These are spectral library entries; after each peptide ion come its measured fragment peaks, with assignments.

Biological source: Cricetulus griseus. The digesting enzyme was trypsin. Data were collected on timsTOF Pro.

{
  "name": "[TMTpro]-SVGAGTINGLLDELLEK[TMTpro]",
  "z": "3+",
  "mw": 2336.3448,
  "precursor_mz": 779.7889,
  "mz": [125.077,143.119,144.078,158.159,159.078,172.073,183.120,186.079,187.146,253.244,255.151,259.261,261.266,263.276,265.282,271.152,285.158,313.219,337.242,345.154,349.245,361.255,395.303,451.317,457.234,491.310,530.822,532.798,547.348,548.333,562.350,580.359,587.843,619.375,622.354,642.342,676.394,692.432,693.442,730.428,733.422,749.433,759.427,777.438,806.531,808.538,844.521,851.449,862.537,872.498,890.521,917.559,935.568,944.498,986.576,1004.567,1032.614,1043.573,1050.603,1061.589,1111.638,1157.663,1174.681,1348.553],
  "intensity": [3,11,4,3,6,15,3,4,4,56,65,54,67,100,68,4,4,5,5,3,3,6,5,12,3,3,4,4,3,9,4,37,3,9,3,4,14,3,36,3,4,4,25,45,9,3,9,3,4,3,14,3,5,3,7,4,4,14,5,56,5,8,8,4],
  "label": ["","","","","","","","","","","","","","","","","","","","","","","","y1","","b2","","","","b3","y2-H2O","y2","","b4","","","b5","","y3","","","","b6-H2O","b6","y4","","","","","b7-H2O","b7","y5-H2O","y5","","","b8","","b9-H2O","y6","b9","","b10-NH3","b10",""]
}
Assignment confidence: high, 99%